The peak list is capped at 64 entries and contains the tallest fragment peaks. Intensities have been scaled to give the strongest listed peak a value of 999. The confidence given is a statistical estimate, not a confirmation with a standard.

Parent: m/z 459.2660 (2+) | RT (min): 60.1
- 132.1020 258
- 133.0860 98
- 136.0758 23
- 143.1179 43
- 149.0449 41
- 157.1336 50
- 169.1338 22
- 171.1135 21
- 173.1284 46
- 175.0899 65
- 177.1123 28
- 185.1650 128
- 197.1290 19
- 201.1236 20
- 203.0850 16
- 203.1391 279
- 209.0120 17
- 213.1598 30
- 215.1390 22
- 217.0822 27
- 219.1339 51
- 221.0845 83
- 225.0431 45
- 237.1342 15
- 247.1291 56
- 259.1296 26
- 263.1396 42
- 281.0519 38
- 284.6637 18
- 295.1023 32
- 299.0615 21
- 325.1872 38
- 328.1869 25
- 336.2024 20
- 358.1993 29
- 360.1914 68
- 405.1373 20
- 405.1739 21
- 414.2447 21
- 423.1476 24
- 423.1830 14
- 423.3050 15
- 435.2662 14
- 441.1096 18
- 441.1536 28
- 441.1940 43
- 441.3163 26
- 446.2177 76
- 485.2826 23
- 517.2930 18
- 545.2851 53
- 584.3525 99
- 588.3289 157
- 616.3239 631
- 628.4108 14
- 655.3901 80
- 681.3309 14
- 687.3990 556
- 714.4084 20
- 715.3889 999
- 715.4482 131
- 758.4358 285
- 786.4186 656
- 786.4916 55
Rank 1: MASRVAVAL
Confidence in the match: high
Formula: C39H72N12O11S | Theoretical neutral mass: 916.5164 Da | Precursor error: +1.1 ppm | Matched intensity: 57% | Cleavages seen: 8 of 8 | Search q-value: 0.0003 | Precursor neutral mass: 916.517 Da | Residues the ladder does not order: none
Peak annotations: 715.3889: b7; 616.3239: b6; 687.3990: a7; 203.1391: y2; 132.1020: y1; 588.3289: a6; 715.4482: y7; 446.2177: b4; 175.0899: a2; 786.4916: y8; 545.2851: b5; 143.1179: internal-VA-CO; 358.1993: b7^2; 414.2447: internal-ASRV; 171.1135: internal-VA; 517.2930: a5; 203.0850: b2; 628.4108: y6

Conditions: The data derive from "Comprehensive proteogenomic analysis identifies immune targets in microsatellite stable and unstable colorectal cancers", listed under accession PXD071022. Sample source (organism): Homo sapiens. Experimental condition: material: primary tumor tissue (rectum); clinical group: rectum adenocarcinoma; extract: HLA class I peptides (W6/32 immunoprecipitation). Was there a digestion step? No, the peptides were measured without protease treatment. Mass spectrometer used: Orbitrap Ascend.